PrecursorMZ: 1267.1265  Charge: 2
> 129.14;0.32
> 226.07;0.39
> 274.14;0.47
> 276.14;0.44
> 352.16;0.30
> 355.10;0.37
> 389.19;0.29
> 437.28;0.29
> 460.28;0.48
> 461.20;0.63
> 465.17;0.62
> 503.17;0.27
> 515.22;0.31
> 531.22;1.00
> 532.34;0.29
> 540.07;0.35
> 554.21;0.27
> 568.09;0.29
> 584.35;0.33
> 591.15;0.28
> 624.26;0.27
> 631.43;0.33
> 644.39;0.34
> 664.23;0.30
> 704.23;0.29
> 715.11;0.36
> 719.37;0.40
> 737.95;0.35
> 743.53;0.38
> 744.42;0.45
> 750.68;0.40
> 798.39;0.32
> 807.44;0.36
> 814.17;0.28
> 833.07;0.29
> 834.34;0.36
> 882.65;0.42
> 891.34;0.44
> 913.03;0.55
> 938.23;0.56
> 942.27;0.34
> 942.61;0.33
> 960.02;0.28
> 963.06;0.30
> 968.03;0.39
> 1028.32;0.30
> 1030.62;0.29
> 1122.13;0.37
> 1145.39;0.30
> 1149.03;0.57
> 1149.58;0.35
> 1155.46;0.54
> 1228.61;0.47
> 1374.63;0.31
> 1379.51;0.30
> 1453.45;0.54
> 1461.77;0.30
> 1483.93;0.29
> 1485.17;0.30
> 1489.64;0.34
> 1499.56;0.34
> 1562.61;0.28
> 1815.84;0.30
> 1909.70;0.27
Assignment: TSSWQNGPTISETNSAQ(+0.98)VLAALEK
Est. probability: 0.40
Alternative assignments: TSSWQNGPTISETN(+0.98)SAQVLAALEK, probability 0.40
These differ only in where the modification sits.
Precursor neutral mass: 2532.238 Da
Matched peaks, taking the likeliest candidate:
> 129.14;0.32 <y1-H2O>
> 226.07;0.39 <?>
> 274.14;0.47 <?>
> 276.14;0.44 <y2 or b3>
> 352.16;0.30 <?>
> 355.10;0.37 <?>
> 389.19;0.29 <y3>
> 437.28;0.29 <?>
> 460.28;0.48 <y4>
> 461.20;0.63 <?>
> 465.17;0.62 <?>
> 503.17;0.27 <?>
> 515.22;0.31 <?>
> 531.22;1.00 <y5>
> 532.34;0.29 <y5 isotope>
> 540.07;0.35 <?>
> 554.21;0.27 <?>
> 568.09;0.29 <?>
> 584.35;0.33 <?>
> 591.15;0.28 <?>
> 624.26;0.27 <?>
> 631.43;0.33 <?>
> 644.39;0.34 <y6>
> 664.23;0.30 <?>
> 704.23;0.29 <b6>
> 715.11;0.36 <?>
> 719.37;0.40 <?>
> 737.95;0.35 <?>
> 743.53;0.38 <y7>
> 744.42;0.45 <?>
> 750.68;0.40 <?>
> 798.39;0.32 <?>
> 807.44;0.36 <?>
> 814.17;0.28 <?>
> 833.07;0.29 <?>
> 834.34;0.36 <?>
> 882.65;0.42 <?>
> 891.34;0.44 <?>
> 913.03;0.55 <?>
> 938.23;0.56 <?>
> 942.27;0.34 <?>
> 942.61;0.33 <?>
> 960.02;0.28 <?>
> 963.06;0.30 <?>
> 968.03;0.39 <?>
> 1028.32;0.30 <?>
> 1030.62;0.29 <y10>
> 1122.13;0.37 <?>
> 1145.39;0.30 <?>
> 1149.03;0.57 <?>
> 1149.58;0.35 <?>
> 1155.46;0.54 <?>
> 1228.61;0.47 <?>
> 1374.63;0.31 <y13>
> 1379.51;0.30 <?>
> 1453.45;0.54 <?>
> 1461.77;0.30 <y14>
> 1483.93;0.29 <?>
> 1485.17;0.30 <?>
> 1489.64;0.34 <?>
> 1499.56;0.34 <?>
> 1562.61;0.28 <?>
> 1815.84;0.30 <?>
> 1909.70;0.27 <?>

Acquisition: Taxonomy: Trichodesmium erythraeum IMS101. Recorded for this sample: strain: IMS101. Proteins were digested with trypsin. The spectra were recorded on Orbitrap Fusion. Low-resolution MS/MS; allow 0.5 m/z on fragment masses.